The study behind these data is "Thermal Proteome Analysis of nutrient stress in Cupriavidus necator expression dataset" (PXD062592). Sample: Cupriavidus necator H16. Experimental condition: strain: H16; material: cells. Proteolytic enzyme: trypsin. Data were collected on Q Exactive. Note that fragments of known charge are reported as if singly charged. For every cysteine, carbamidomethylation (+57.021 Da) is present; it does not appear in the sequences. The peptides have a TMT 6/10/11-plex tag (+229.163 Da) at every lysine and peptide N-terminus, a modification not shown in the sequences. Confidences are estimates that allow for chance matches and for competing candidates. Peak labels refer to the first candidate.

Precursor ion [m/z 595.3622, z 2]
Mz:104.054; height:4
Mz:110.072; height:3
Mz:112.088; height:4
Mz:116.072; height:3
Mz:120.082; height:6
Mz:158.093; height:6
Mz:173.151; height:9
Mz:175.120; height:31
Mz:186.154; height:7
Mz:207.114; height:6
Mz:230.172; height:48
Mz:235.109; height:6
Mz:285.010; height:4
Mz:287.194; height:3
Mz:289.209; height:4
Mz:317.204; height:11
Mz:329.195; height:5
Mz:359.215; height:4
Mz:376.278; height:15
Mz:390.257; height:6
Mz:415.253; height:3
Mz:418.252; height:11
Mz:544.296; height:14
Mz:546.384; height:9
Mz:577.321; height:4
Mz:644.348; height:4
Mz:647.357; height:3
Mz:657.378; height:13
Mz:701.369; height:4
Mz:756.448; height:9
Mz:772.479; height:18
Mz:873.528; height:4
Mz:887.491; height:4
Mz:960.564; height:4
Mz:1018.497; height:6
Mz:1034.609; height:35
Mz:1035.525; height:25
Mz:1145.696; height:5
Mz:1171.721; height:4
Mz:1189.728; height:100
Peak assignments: 230.172 [intact tag], 289.209 [a1], 317.204 [b1], 376.278 [y1], 390.257 [a2], 418.252 [b2], 546.384 [y3], 644.348 [b4], 701.369 [b5], 772.479 [y5], 873.528 [y6], 1189.728 [p]
Peptide: STPEGLK (high, 98%)
Elemental formula: C47[13C]8H94N10[15N]2O16
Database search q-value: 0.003
Source protein: Succinyl-diaminopimelate desuccinylase (dapE, Q0KA02)
Specificity: one end was not made by the enzyme
Residues whose order the peaks leave open: P3-E4